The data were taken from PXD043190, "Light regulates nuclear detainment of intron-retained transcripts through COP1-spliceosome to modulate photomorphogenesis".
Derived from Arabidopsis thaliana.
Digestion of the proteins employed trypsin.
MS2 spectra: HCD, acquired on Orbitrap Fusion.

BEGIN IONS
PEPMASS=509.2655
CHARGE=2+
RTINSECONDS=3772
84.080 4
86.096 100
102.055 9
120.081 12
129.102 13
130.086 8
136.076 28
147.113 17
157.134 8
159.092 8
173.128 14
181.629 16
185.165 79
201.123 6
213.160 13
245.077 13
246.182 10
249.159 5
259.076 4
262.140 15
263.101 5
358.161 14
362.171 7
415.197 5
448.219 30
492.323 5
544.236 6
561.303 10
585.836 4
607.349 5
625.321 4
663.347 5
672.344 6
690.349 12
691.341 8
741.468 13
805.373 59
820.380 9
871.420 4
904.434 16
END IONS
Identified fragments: y(1) +K at 147.113, y(2) +D at 262.140, y(3) +W at 448.219, y(4) +I at 561.303, y(5) +E at 690.349, y(6) +D at 805.373, y(7) +V at 904.434, b(2) +LV at 213.160, b(7) at 871.420, y(1)-H2O at 129.102, y(1)-NH3 at 130.086, a(2) at 185.165, internal DE at 245.077, internal DEI at 358.161, internal IWD at 415.197, internal DEIW at 544.236, Imm-K-NH3 at 84.080, Imm-L/I at 86.096, Imm-E at 102.055, Imm-W at 159.092
First choice: LVDEIWDK
Certainty: almost certain
Competing matches: none found
Calculated monoisotopic mass: 1016.5179 Da
Error: -1.4 ppm
Share of listed intensity explained: 72%
Bond coverage: 7 of 7
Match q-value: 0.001
Observed mass: 1016.516 Da
Residues whose order the peaks leave open: none